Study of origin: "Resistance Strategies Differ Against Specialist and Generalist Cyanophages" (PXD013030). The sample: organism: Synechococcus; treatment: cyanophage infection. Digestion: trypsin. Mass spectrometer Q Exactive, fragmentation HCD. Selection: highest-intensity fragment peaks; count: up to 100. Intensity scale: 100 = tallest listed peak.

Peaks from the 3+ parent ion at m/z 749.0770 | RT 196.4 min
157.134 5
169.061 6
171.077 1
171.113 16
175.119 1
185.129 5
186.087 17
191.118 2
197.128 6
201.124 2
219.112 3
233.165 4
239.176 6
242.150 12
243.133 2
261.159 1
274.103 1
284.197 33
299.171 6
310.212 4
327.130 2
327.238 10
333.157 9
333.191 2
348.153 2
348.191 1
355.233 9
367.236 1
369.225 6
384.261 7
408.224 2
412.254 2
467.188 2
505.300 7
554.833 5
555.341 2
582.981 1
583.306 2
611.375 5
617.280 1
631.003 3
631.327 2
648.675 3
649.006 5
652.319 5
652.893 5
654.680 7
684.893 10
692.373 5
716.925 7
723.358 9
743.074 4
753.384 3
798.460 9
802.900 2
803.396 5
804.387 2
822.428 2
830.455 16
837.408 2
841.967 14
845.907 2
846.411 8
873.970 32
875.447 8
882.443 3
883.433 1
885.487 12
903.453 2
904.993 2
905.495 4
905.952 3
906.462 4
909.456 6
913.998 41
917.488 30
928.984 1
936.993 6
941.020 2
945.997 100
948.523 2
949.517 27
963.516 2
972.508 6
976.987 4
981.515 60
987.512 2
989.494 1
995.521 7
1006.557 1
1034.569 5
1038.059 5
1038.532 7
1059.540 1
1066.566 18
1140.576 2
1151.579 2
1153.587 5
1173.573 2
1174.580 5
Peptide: LGLAGSSYQM(ox)LVSGVLAGRPPR [firm]
Modifications: oxidation on M10; Chemical formula: C98H165N29O29S; Calculated mass: 2244.2049 Da; Backbone bonds with an ion: 13 of 21; Residues whose order the peaks leave open: Y8-Q9, S13-R19
Ion assignments: 946.00 is y18++, 981.52 is y19++, 914.00 is y18-CH4SO++, 284.20 is b3, 873.97 is y16++, 917.49 is y17++, 949.52 is y19-CH4SO++, 1066.57 is y21++, 171.11 is b2, 830.46 is y15++, 841.97 is y16-CH4SO++, 242.15 is int(GLA), 885.49 is y17-CH4SO++, 327.24 is a4, 684.89 is y13++, 355.23 is b4, 798.46 is y15-CH4SO++, 384.26 is a5, 654.68 is y19+++, 505.30 is y10++, 369.23 is y3, 936.99 is y18-H2O++, 299.17 is int(GLAG), 972.51 is y19-H2O++, 611.38 is y12++, 185.13 is int(LA), 1038.06 is y20++, 692.37 is y20+++, 157.13 is int(LA-CO), 1034.57 is y21-CH4SO++, 554.83 is y11++, 652.89 is y13-CH4SO++, 743.07 is parent-H2O+++, 412.25 is b5, 175.12 is y1